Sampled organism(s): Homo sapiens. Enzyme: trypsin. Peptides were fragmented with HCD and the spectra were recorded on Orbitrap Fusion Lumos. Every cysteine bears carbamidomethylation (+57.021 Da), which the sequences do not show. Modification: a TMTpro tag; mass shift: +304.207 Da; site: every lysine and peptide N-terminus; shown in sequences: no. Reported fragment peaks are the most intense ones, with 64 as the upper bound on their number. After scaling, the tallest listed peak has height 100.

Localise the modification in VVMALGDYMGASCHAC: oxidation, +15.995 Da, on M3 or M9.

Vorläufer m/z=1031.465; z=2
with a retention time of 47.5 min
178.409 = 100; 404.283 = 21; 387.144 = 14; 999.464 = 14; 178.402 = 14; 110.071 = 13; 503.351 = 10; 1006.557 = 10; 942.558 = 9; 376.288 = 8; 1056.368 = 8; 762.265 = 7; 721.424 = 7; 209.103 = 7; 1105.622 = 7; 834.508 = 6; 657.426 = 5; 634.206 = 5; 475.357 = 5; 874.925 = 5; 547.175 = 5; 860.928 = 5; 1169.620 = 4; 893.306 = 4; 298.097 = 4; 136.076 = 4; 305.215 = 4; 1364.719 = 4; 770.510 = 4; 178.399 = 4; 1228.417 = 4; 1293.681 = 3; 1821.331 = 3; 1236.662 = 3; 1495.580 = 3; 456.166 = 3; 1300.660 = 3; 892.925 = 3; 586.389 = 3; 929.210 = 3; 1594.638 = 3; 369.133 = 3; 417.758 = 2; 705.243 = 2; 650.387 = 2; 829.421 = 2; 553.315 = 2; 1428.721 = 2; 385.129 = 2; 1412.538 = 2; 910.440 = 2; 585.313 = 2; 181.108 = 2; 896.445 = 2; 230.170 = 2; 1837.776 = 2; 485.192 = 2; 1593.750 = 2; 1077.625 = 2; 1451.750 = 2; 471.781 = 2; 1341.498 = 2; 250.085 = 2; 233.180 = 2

The peptide is VVM(+15.99)ALGDYMGASCHAC; the site is M3. Looking at b4 at 721.424, b7 at 1006.557 and y9 at 1056.368, the match is with M3, not with M9.

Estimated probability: 99%
Fragment ions: 250.085: y2, 387.144: y3, 547.175: y4, 634.206: y5, 705.243: y6, 762.265: y7, 893.306: y8, 1056.368: y9, 1228.417: y11, 1341.498: y12, 1412.538: y13, 404.283: b1, 503.351: b2, 650.387: b3, 721.424: b4, 834.508: b5, 1006.557: b7, 1169.620: b8, 1300.660: b9, 1428.721: b11, 369.133: y3-H2O, 1495.580: y14-CH4SO, 1594.638: y15-CH4SO, 586.389: b3-CH4SO, 657.426: b4-CH4SO, 770.510: b5-CH4SO, 942.558: b7-CH4SO, 1105.622: b8-CH4SO, 1236.662: b9-CH4SO, 1293.681: b10-CH4SO, 1364.719: b11-CH4SO, 1451.750: b12-CH4SO, 376.288: a1, 475.357: a2, 999.464: parent-CH4SO^2+, 385.129: internal-SCH, 456.166: internal-ASCH, 110.071: Imm-H, 136.076: Imm-Y, 305.215: tag ion